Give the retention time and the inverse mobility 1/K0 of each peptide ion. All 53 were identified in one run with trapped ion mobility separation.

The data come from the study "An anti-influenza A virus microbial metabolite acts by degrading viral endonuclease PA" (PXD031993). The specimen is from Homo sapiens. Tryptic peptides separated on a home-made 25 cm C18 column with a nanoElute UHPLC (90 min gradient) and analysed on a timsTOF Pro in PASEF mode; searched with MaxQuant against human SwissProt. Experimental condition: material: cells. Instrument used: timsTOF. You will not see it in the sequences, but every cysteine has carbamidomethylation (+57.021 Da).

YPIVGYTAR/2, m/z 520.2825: 35.0 min, 1/K0 0.870
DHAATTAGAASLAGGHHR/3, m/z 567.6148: 7.9 min, 1/K0 0.917
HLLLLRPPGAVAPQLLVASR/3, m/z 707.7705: 66.6 min, 1/K0 0.951
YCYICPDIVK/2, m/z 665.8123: 48.4 min, 1/K0 0.962
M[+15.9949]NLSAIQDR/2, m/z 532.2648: 18.2 min, 1/K0 0.865
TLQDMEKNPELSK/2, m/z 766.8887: 24.3 min, 1/K0 1.032
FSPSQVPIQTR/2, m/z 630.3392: 35.9 min, 1/K0 0.913
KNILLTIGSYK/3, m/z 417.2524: 47.1 min, 1/K0 0.762
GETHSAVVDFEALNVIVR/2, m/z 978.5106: 71.5 min, 1/K0 1.176
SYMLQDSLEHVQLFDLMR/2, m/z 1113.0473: 83.2 min, 1/K0 1.257
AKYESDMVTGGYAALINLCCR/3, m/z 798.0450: 66.7 min, 1/K0 1.061
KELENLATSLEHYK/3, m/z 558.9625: 40.1 min, 1/K0 0.864
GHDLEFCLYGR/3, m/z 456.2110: 44.8 min, 1/K0 0.777
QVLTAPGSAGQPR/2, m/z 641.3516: 19.9 min, 1/K0 0.950
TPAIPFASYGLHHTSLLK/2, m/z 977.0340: 56.2 min, 1/K0 1.253
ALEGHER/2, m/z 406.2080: 6.3 min, 1/K0 0.792
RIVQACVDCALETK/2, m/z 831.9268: 29.2 min, 1/K0 1.099
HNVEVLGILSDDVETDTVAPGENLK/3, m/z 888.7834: 70.1 min, 1/K0 0.997
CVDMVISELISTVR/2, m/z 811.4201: 86.4 min, 1/K0 1.103
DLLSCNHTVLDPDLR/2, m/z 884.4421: 53.9 min, 1/K0 1.122
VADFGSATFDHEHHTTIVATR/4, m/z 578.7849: 30.7 min, 1/K0 0.897
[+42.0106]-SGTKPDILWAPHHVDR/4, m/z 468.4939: 37.2 min, 1/K0 0.789
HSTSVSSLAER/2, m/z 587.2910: 11.0 min, 1/K0 0.899
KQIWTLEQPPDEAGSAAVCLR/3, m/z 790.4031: 55.0 min, 1/K0 0.932
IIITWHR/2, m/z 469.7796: 35.9 min, 1/K0 0.829
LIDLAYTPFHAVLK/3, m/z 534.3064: 72.7 min, 1/K0 0.857
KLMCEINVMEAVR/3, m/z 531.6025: 50.3 min, 1/K0 0.839
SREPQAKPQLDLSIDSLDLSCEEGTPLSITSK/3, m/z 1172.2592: 69.7 min, 1/K0 1.152
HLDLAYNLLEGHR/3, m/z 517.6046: 50.3 min, 1/K0 0.840
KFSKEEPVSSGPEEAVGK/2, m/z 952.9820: 14.6 min, 1/K0 1.137
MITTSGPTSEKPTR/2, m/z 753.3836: 11.8 min, 1/K0 1.019
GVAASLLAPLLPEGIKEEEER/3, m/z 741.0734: 77.7 min, 1/K0 0.930
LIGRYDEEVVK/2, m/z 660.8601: 38.9 min, 1/K0 1.003
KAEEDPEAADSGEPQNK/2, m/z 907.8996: 7.4 min, 1/K0 1.087
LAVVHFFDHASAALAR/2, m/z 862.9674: 57.0 min, 1/K0 1.175
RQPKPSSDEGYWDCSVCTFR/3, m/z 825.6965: 37.2 min, 1/K0 0.926
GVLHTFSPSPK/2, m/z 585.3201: 23.9 min, 1/K0 0.935
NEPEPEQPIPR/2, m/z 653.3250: 21.4 min, 1/K0 0.925
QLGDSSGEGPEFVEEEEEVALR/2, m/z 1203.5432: 65.7 min, 1/K0 1.263
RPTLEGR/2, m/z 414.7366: 7.6 min, 1/K0 0.782
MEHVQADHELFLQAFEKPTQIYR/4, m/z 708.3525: 58.4 min, 1/K0 0.973
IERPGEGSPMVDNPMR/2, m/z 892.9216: 30.4 min, 1/K0 1.092
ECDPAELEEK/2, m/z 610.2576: 17.8 min, 1/K0 0.921
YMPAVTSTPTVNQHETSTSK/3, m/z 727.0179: 26.7 min, 1/K0 0.934
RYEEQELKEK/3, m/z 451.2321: 7.5 min, 1/K0 0.772
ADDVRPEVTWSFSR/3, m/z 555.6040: 47.9 min, 1/K0 0.804
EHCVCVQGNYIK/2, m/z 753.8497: 19.9 min, 1/K0 1.030
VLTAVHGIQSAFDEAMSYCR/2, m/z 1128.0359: 70.8 min, 1/K0 1.292
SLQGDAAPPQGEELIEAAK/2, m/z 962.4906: 47.3 min, 1/K0 1.169
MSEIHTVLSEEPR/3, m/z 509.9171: 32.9 min, 1/K0 0.803
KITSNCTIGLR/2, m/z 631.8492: 19.0 min, 1/K0 0.965
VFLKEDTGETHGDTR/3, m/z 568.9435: 12.7 min, 1/K0 0.878
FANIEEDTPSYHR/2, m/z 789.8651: 28.7 min, 1/K0 1.053